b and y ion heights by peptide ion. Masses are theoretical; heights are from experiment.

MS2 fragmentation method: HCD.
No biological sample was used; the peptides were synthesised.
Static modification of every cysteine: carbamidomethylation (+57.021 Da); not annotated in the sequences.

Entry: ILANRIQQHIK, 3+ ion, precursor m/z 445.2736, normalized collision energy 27
147.1128 2 [y1] / 227.1754 6 [b2] / 260.1969 3 [y2] / 518.8041 4 [y8^2] / 537.8120 4 [b9^2] / 554.3227 100 [y9^2] / 610.8647 62 [y10^2]

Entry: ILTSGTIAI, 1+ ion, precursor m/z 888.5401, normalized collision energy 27
203.1390 14 [y2] / 227.1754 22 [b2] / 316.2231 8 [y3] / 328.2231 18 [b3] / 417.2708 8 [y4] / 472.2766 24 [b5] / 561.3243 12 [y6] / 573.3243 100 [b6] / 662.3719 27 [y7] / 686.4083 57 [b7] /
757.4454 53 [b8]

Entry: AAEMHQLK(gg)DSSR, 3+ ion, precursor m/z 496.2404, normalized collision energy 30
143.0815 43 [b2] / 175.1190 6 [y1] / 262.1510 4 [y2] / 272.1241 7 [b3] / 334.6447 2 [b6^2] / 349.1830 29 [y3] / 353.6776 4 [y5^2] / 410.2196 3 [y6^2] / 464.2100 47 [y4] / 474.2489 2 [y7^2] /
540.2235 3 [b5] / 542.7783 63 [y8^2] / 608.2986 43 [y9^2] / 668.2820 7 [b6] / 672.8199 100 [y10^2] / 706.3478 28 [y5] / 708.3384 81 [y11^2] / 781.3661 7 [b7] / 819.4319 23 [y6] / 947.4905 29 [y7] /
1084.5494 5 [y8]

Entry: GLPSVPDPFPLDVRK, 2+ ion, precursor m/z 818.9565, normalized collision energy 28
171.1128 1 [b2] / 268.1656 3 [b3] / 303.2139 2 [y2] / 355.1976 5 [b4] / 402.2823 14 [y3] / 454.2660 19 [b5] / 486.2873 8 [y8^2] / 517.3093 1 [y4] / 592.3271 24 [y10^2] / 641.8613 6 [y11^2] /
666.3457 2 [b7] / 727.4461 9 [y6] / 733.9037 65 [y13^2] / 790.4457 1 [y14^2] / 971.5673 62 [y8] / 1086.5942 3 [y9] / 1183.6470 100 [y10] / 1235.6306 2 [b12] / 1282.7155 2 [y11] / 1369.7474 4 [y12] /
1466.8002 3 [y13]

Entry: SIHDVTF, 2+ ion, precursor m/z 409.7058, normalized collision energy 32
166.0863 98 [y1] / 201.1234 5 [b2] / 227.1082 5 [b4^2] / 267.1339 12 [y2] / 327.1663 2 [b6^2] / 338.1823 27 [b3] / 453.2092 100 [b4] / 552.2776 26 [b5] / 653.3253 7 [b6]

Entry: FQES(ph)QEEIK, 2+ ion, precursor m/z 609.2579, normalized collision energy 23
147.1128 32 [y1] / 260.1969 25 [y2] / 276.1343 100 [b2] / 389.2395 9 [y3] / 405.1768 17 [b3] / 518.2820 9 [y4] / 535.7237 29 [y8^2] / 646.3406 8 [y5] / 813.3390 24 [y6] / 829.2764 4 [b6] /
942.3816 76 [y7] / 958.3190 11 [b7] / 1071.4031 12 [b8]

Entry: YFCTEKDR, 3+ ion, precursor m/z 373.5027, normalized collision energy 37
175.1190 100 [y1] / 290.1459 22 [y2] / 324.6692 4 [y5^2] / 404.6845 13 [y6^2] / 418.2408 41 [y3] / 547.2834 37 [y4] / 648.3311 85 [y5] / 808.3618 40 [y6]